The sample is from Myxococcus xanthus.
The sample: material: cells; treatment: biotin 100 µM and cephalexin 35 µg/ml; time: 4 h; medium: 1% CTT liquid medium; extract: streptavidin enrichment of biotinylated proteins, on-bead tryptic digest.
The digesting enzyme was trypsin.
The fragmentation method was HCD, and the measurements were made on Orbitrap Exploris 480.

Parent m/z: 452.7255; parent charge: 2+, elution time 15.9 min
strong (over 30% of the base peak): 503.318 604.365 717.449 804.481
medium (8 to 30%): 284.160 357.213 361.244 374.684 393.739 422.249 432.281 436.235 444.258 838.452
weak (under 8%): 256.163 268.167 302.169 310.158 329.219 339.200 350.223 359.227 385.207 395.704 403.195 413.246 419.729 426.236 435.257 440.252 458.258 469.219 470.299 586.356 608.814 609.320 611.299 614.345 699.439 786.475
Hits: {"GGK[+226.0776]GFGR": 0.30}
Measured neutral mass: 903.436 Da
Fragment matches: 436.24 = y4 | 395.70 = y5++ | 469.22 = b3